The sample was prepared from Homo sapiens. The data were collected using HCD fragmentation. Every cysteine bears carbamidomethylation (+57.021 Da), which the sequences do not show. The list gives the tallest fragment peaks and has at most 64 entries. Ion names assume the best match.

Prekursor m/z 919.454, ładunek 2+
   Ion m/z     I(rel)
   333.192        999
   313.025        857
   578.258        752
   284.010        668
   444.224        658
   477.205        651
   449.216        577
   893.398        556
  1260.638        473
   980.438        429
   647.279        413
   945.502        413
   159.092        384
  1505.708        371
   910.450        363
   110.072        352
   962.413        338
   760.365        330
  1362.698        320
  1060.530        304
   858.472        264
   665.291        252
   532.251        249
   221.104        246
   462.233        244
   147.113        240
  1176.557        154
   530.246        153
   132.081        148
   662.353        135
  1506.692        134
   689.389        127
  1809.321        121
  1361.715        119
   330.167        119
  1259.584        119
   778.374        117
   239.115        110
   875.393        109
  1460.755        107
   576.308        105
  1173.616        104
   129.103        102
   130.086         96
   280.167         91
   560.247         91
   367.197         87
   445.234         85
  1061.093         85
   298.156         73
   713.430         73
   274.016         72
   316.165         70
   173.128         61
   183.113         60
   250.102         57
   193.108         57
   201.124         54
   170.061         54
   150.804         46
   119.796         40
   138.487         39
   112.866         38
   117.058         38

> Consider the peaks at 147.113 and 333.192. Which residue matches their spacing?
That is a gap of 186.079, so it matches tryptophan (W) (residue mass 186.079).

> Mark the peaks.
imm H = 110.072, y1-H2O = 129.103, y1-NH3 = 130.086, y1 = 147.113, imm W = 159.092, int. SL-CO = 173.128, a2 = 183.113, int. SL = 201.124, int. HT-H2O = 221.104, int. HT = 239.115, y2-NH3 = 316.165, int. TVE = 330.167, y2 = 333.192, y3-H2O = 444.224, a4 = 449.216, y3 = 462.233, b4 = 477.205, b10-H2O++ = 530.246, b5-H2O = 560.247, b5 = 578.258, b6-H2O = 647.279, y5 = 662.353, b6 = 665.291, b7-H2O = 760.365, b7 = 778.374, y7 = 858.472, b8-H2O = 875.393, b8 = 893.398, prec-H2O++ = 910.450, y8 = 945.502, b9-H2O = 962.413, b9 = 980.438, y9 = 1060.530, y10 = 1173.616, b11 = 1176.557, b12-H2O = 1259.584, y11 = 1260.638, b14 = 1505.708

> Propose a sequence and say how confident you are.
* (-17.03)-QVEHTSLDSPVTVEWK: 99%

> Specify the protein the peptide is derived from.
HLA class II histocompatibility antigen, DP beta 1 chain (HLA-DPB1, P04440), residues 201 to 216.

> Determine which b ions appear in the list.
b4, b5, b6, b7, b8, b9, b11 and b14.

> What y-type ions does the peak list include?
y1, y2, y3, y5, y7, y8, y9, y10 and y11.